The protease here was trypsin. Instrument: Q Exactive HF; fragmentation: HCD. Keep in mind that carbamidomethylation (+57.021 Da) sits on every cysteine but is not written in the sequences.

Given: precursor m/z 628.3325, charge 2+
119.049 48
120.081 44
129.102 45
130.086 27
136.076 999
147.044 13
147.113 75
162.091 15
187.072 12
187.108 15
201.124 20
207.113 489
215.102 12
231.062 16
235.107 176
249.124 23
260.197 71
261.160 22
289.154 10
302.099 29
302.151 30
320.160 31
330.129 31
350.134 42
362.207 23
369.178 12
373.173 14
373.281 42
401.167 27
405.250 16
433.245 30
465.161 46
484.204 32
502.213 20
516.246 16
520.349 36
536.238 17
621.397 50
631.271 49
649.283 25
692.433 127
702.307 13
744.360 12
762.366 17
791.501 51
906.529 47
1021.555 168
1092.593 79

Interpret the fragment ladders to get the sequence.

The neutral mass is 1254.650 Da for the 2+ precursor at m/z 628.3325.

With water plus a proton (19.018) as the starting point, the y ladder from the C-terminus reads:
y1 147.113: +128.095 = K
y2 260.197: +113.084 = L/I
y3 373.281: +113.084 = L/I
y4 520.349: +147.068 = F
y5 621.397: +101.048 = T
y6 692.433: +71.036 = A
y7 791.501: +99.068 = V
y8 906.529: +115.028 = D
y9 1021.555: +115.026 = D
y10 1092.593: +71.038 = A
MH+ - last y ion: 163.06 = Y

Series: b; read from: N-terminus; start: a proton (1.007):
b2 235.107: +234.100 = maybe A + Y, or F + S, or H + P; order not shown
b3 350.134: +115.027 = D
b4 465.161: +115.027 = D

The peptide comes out as YADDVATFILK, calculated mass 1254.650 Da. The masses do not tell L from I, so that choice is not read from the ladders.

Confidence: 0.99
Peaks accounted for: imm F 120.08; y1-H2O 129.10; y1-NH3 130.09; imm Y 136.08; y1 147.11; internal-AD 187.07; internal-DV-CO 187.11; a2 207.11; internal-DV 215.10; internal-DD 231.06; b2 235.11; internal-TF 249.12; y2 260.20; internal-FI 261.16; internal-ADD 302.10; internal-ATF-H2O 302.15; internal-ATF 320.16; internal-DDV 330.13; b3 350.13; internal-TFI 362.21; y3 373.28; internal-ADDV 401.17; internal-ATFI 433.25; b4 465.16; y4 520.35; y5 621.40; y6 692.43; y7 791.50; y8 906.53; y9 1021.56; y10 1092.59